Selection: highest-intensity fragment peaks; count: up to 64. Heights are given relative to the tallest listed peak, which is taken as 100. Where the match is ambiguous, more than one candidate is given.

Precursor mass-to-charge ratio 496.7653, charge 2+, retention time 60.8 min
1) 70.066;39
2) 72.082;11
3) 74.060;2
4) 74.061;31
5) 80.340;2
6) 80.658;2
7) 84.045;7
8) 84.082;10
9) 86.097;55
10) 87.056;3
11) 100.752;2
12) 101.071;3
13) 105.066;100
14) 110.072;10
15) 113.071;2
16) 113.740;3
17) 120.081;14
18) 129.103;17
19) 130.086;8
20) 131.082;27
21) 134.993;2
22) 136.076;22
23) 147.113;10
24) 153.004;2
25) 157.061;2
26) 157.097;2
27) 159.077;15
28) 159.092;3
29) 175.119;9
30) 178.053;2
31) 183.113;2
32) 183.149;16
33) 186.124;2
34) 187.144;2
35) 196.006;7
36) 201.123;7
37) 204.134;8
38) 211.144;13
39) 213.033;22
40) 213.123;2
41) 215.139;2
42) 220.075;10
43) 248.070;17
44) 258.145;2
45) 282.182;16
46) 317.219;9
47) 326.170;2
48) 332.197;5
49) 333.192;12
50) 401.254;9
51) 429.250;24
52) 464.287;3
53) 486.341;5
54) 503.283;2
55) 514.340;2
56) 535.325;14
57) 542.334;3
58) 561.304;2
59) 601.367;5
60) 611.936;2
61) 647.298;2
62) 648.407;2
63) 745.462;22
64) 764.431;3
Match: SC[Carbamidomethyl]PIAFIGK
Est. probability: 99%
Mods: carbamidomethylation on C2 | Molecular formula: C45H73N11O12S | Mass error: -0.0 ppm | Neutral mass: 991.516 Da
Peaks accounted for:
147.113: y1
204.134: y2
317.219: y3
464.287: y4
535.325: y5
648.407: y6
745.462: y7
248.070: b2
129.103: y1-H2O
130.086: y1-NH3
186.124: y2-H2O
220.075: a2
282.182: internal PIA
332.197: internal IAF
429.250: internal PIAF
542.334: internal PIAFI
70.066: immonium P
84.082: immonium K-NH3
86.097: immonium L/I
120.081: immonium F

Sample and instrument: The proteins were cleaved with trypsin. Run on Q Exactive.